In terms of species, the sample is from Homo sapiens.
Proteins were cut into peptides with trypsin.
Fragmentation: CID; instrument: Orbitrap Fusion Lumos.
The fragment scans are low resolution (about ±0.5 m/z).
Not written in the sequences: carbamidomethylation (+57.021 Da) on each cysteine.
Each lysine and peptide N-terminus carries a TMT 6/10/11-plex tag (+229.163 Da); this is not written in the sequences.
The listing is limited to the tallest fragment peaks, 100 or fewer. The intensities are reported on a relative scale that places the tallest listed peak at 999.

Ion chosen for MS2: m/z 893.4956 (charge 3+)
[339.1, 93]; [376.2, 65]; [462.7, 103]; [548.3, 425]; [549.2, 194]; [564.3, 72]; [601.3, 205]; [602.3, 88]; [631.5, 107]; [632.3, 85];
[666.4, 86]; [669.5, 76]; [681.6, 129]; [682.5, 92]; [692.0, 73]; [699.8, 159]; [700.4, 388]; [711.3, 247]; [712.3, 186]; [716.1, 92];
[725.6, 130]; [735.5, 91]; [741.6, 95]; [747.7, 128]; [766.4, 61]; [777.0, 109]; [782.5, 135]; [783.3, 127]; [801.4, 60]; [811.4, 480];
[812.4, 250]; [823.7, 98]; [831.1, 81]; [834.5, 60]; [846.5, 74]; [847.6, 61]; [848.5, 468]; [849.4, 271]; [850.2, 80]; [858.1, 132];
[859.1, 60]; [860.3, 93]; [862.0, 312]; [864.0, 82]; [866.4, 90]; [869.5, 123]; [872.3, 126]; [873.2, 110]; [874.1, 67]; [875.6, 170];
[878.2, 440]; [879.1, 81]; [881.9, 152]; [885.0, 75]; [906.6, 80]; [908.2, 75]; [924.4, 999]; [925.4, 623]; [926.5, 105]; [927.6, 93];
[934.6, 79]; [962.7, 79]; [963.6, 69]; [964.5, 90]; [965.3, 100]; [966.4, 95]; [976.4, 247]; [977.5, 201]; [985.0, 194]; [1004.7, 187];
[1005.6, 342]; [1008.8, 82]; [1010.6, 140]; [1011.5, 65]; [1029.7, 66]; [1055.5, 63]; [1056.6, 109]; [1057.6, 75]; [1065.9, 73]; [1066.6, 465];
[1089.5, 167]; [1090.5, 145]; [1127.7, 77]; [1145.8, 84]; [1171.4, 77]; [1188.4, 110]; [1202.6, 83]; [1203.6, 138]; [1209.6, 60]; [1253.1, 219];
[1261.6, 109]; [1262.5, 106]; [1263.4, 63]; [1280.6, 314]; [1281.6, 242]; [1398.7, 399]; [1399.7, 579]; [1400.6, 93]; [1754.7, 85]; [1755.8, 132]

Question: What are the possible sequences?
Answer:
1) CGPGPLLPTSAPVLLQHYPLYR 99%

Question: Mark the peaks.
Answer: y4 548.3, y5 711.3, y6 848.5, y7 976.4, y8 1089.5, y9 1202.6, y11 1398.7, y11++ 699.8, y12++ 735.5, y15++ 878.2, y16++ 934.6, b4 601.3, b6 811.4, b7 924.4, b10 1209.6, b11 1280.6, b17++ 985.0, b20++ 1171.4, b21++ 1253.1, y4 13C 549.2, b4 13C 602.3, b6 13C 812.4, y6 13C 849.4, b7 13C 925.4, y8 13C 1090.5, b11 13C 1281.6

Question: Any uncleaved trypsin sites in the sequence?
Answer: Count: 0.

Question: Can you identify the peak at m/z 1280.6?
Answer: m/z 1280.6 is b11: the first 11 residues (CGPGPLLPTSA), charge 1+.